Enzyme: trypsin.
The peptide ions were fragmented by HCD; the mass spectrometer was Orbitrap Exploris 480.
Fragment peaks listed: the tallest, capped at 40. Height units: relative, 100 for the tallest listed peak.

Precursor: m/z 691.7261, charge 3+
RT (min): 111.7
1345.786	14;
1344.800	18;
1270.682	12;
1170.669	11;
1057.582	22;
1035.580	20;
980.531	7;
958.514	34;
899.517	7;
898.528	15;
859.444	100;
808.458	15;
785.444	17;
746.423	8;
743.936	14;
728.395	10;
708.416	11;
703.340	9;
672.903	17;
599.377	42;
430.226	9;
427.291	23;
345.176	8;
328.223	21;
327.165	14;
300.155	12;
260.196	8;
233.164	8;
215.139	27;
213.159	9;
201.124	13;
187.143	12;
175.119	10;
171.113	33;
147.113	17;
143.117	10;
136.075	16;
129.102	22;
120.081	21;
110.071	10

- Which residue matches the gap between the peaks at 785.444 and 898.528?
  The residue matching the gap of 113.084 is leucine or isoleucine (L/I), residue mass 113.084.

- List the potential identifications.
  - IGSSLEAAPLVHIADPELLK, probability 0.99

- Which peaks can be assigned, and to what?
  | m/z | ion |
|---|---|
| 110.071 | H immonium |
| 129.102 | y1-18 |
| 143.117 | a2 |
| 147.113 | y1 |
| 171.113 | b2 |
| 187.143 | y3^2 |
| 201.124 | internal SL |
| 213.159 | internal LV |
| 260.196 | y2 |
| 300.155 | internal IAD |
| 327.165 | b4-18 |
| 345.176 | b4 |
| 599.377 | y5 |
| 672.903 | y12^2 |
| 708.416 | y13^2 |
| 743.936 | y14^2 |
| 785.444 | y7 |
| 808.458 | y15^2 |
| 898.528 | y8 |
| 899.517 | y17-18^2 |
| 980.531 | y19^2 |
| 1035.580 | y9 |
| 1344.800 | y12 |

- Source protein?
  Isoleucine--tRNA ligase (ileS, Q1MKW8, Rhizobium johnstonii), residues 881 to 900 (not unique: other genes encoding it, 1).

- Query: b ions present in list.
  b2 and b4.

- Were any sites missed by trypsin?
  None.

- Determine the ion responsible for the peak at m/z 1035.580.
  Assignment for m/z 1035.580: y9, i.e. the last 9 residues (HIADPELLK), charge 1+.